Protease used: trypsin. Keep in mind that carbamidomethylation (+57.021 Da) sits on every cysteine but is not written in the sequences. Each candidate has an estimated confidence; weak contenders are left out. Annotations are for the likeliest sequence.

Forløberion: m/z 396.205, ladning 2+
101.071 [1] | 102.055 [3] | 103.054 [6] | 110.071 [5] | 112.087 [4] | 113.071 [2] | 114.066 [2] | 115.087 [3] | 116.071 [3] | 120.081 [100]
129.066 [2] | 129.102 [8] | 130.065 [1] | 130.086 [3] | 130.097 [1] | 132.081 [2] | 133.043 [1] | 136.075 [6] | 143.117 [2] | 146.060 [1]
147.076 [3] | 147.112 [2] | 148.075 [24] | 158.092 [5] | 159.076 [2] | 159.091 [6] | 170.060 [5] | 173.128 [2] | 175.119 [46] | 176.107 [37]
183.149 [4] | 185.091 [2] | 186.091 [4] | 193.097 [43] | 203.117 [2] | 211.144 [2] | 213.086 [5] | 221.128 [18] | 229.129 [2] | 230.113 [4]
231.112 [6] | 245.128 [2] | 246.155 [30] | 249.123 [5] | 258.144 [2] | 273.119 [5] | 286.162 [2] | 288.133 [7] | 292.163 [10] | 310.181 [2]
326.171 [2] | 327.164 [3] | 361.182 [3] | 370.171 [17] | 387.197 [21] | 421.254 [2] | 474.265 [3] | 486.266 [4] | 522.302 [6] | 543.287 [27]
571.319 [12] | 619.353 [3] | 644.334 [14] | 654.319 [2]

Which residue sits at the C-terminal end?
Arginine (R).

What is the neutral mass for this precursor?
It comes to 790.395 Da, via (m/z − 1.00728) × 2.

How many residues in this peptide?
It has 7 residues.

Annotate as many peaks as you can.
112.087 → Imm-R-NH3
120.081 → Imm-F
158.092 → y1-NH3
159.076 → int. TG
175.119 → y1
221.128 → a2
231.112 → b2-H2O
249.123 → b2
273.119 → y2-NH3
288.133 → b3-H2O
387.197 → parent-H2O^2
486.266 → y4
543.287 → y5
644.334 → y6

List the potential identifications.
FTGPVDR
Confidence: 90%
Not ruled out: FTGVPDR (5%)
The order of two neighbouring residues is in doubt.

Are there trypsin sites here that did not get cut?
Missed cleavages: none.